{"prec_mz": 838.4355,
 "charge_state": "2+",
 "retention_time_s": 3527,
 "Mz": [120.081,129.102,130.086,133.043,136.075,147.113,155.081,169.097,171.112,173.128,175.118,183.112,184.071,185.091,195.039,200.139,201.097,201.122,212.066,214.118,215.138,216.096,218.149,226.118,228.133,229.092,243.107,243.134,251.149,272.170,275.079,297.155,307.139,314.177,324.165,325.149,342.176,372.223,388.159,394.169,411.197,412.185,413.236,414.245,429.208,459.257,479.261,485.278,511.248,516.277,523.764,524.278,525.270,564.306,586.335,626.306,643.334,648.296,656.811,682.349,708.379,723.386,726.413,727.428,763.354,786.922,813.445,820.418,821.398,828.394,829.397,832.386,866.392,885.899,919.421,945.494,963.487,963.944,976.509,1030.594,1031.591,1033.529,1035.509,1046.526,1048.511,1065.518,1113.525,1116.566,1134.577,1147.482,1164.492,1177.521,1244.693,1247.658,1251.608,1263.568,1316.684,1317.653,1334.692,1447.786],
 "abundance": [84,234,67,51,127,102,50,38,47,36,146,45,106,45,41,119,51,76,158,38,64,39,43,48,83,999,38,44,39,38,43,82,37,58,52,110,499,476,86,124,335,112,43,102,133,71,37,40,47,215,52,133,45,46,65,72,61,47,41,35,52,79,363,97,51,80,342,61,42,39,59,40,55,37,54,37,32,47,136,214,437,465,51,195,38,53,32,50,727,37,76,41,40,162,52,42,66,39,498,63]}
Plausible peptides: {"NNISITGYSPIGSPGAK": "99%"}
Formula: C73H118N20O25; Mass error: -0.7 ppm; Explained intensity: 65%; Backbone bonds with an ion: 13 of 16; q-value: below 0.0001; From protein: NADP-dependent oxidoreductase domain-containing protein (A0A7M7J2H6); Protein positions: 230-246; Taxon: Nasonia vitripennis; Order taken from the database: P10-I11, P14-G15
Peak identities: 229.092: b2, 1134.577: y12, 342.176: b3, 1334.692: y14, 372.223: y4, 1033.529: y11, 726.413: y8, 813.445: y9, 411.197: b4-18, 129.102: y1-18, 516.277: y6, 1247.658: y13, 212.066: b2-17, 976.509: y10, 524.278: b5-18, 429.208: b4, 136.075: immonium Y, 200.139: y2-18, 412.185: b4-17, 325.149: b3-17, 147.113: y1, 228.133: int(NI), 201.122: y2-17, 459.257: y5, 130.086: y1-17, 1316.684: y14-18, 215.138: int(IT), 1447.786: y15, 643.334: b6, 324.165: b3-18, 201.097: a2, 155.081: int(PG), 1116.566: y12-18, 226.118: int(PGA), 171.112: int(IG), 185.091: int(SP), 525.270: b5-17, 218.149: y2, 682.349: b7-18

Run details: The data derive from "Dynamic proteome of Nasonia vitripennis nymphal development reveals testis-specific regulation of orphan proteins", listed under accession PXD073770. The sample comes from Nasonia vitripennis. Protease for the digest: trypsin. These spectra were measured on Q Exactive HF.